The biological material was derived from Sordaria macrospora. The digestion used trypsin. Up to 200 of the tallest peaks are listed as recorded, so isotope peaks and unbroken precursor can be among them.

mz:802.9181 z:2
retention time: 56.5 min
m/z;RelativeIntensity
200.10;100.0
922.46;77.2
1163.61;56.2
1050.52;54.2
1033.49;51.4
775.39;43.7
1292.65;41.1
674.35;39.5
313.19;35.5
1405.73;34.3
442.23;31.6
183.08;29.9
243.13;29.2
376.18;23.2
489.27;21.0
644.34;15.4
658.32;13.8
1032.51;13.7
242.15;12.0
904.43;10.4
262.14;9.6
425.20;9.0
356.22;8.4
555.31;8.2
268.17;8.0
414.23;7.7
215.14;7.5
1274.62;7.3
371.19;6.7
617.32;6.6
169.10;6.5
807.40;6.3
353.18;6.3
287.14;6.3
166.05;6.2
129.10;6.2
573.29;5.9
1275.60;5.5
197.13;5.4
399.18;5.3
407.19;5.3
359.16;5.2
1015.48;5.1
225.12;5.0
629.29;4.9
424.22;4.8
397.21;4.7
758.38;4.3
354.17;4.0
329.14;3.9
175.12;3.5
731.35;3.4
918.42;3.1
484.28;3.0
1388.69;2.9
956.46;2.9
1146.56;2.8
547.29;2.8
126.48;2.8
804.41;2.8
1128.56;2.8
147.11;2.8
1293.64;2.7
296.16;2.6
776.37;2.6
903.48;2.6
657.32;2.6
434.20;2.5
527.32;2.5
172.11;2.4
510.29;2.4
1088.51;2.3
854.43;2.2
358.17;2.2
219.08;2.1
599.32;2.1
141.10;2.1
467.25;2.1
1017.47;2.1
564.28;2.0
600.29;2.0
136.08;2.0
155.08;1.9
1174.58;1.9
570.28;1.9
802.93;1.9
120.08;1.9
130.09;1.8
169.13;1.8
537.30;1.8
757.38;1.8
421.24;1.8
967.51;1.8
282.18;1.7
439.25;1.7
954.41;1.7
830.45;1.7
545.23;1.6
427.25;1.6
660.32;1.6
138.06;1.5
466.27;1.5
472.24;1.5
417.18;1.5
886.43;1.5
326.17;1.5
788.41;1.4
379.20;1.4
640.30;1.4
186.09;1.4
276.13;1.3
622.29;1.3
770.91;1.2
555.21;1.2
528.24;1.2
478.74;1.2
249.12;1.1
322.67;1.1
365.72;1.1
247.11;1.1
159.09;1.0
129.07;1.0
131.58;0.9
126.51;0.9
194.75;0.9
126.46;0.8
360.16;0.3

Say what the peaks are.
imm. F (120.08) | y1-H2O (129.10) | y1-NH3 (130.09) | y1 (147.11) | a2 (172.11) | b2-NH3 (183.08) | internal GQ (186.09) | b2 (200.10) | internal LE-CO (215.14) | internal LE-H2O (225.12) | internal QL (242.15) | internal LE (243.13) | internal FT (249.12) | y2 (262.14) | internal QF (276.13) | internal TGQ (287.14) | b3-NH3 (296.16) | b3 (313.19) | internal QLE-H2O (353.18) | y3-H2O (358.17) | y3-NH3 (359.16) | internal QLE (371.19) | y3 (376.18) | y7-H2O²⁺ (379.20) | a4 (414.23) | b4-H2O (424.22) | b4-NH3 (425.20) | internal QFTG (434.20) | b4 (442.23) | y4-NH3 (472.24) | internal QLEI (484.28) | y4 (489.27) | a5 (527.32) | b5-H2O (537.30) | b5 (555.31) | y5-NH3 (600.29) | y5 (617.32) | y6-NH3 (657.32) | y6 (674.35) | y7-H2O (757.38) | y7 (775.39) | b7 (830.45) | y8 (922.46) | y9-H2O (1032.51) | y9-NH3 (1033.49) | y9 (1050.52) | y10 (1163.61) | y11 (1292.65) | y12 (1405.73)

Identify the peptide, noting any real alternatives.
AQLEIQFTGQLNDK
Match confidence: 0.99